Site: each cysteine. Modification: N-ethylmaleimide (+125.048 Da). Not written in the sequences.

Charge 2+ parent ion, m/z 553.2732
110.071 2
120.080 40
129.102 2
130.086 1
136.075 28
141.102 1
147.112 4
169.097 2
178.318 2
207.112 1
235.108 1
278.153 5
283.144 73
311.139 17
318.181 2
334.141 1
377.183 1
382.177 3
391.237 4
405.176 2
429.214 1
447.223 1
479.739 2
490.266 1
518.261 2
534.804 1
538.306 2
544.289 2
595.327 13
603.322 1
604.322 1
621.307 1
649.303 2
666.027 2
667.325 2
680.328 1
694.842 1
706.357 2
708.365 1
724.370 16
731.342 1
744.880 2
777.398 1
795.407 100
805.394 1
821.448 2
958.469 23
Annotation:
147.112	y1 +K
278.153	y2 +M
391.237	y3 +L
538.306	y4 +F
595.327	y5 +G
724.370	y6 +E
795.407	y7 +A
958.469	y8 +Y
479.739	y8^2
311.139	b2 +FY
382.177	b3 +A
129.102	y1-H2O
130.086	y1-NH3
706.357	y6-H2O
777.398	y7-H2O
283.144	a2
207.112	internal YA-CO
235.108	internal YA
318.181	internal GFL
334.141	internal EGF
405.176	internal AEGF
447.223	internal EGFL
120.080	Imm-F
136.075	Imm-Y
Ranking:
#1 FYAEGFLMK, firm
PTMs: none
Elemental formula: C54H76N10O13S
Precursor mass error: +0.4 ppm
Neutral mass: 1104.532 Da
Residues the ladder does not order: none

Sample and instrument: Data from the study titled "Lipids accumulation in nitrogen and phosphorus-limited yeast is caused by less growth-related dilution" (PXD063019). The study's record names Yarrowia lipolytica and Rhodotorula toruloides. Sample conditions: strain: IFO0880; material: cells; method: label-free data-dependent acquisition, Orbitrap Fusion Lumos. The digest was prepared with trypsin. Ion dissociation was performed by HCD.